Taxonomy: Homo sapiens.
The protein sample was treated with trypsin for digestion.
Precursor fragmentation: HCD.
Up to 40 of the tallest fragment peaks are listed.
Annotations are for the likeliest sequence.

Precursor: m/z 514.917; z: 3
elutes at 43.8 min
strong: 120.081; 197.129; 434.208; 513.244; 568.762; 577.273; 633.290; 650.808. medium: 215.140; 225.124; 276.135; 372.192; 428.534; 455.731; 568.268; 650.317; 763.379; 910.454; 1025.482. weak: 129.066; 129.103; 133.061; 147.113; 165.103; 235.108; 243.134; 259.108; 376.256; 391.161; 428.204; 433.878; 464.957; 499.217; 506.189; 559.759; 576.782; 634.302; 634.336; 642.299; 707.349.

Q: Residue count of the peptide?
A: 12 residues long.

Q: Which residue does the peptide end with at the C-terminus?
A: Lysine, i.e. K.

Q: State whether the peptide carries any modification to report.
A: Yes, the peptide bears deamidation on Q7.

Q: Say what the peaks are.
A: 120.081 (imm(F)), 129.103 (y1-H2O), 147.113 (y1), 215.140 (a2), 225.124 (b2-H2O), 243.134 (b2), 276.135 (internal FQ), 372.192 (b3-H2O), 376.256 (y3), 391.161 (internal FQD), 434.208 (y10^3+), 455.731 (y7^2+), 513.244 (y8^2+), 568.268 (y9-H2O^2+), 568.762 (y9-NH3^2+), 577.273 (y9^2+), 633.290 (b5), 634.336 (y5), 642.299 (y10-NH3^2+), 650.808 (y10^2+), 707.349 (y11^2+), 763.379 (y6), 910.454 (y7), 1025.482 (y8)

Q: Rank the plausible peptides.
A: EIFQDFQ(+0.98)EETKK
Chance of being right: 0.99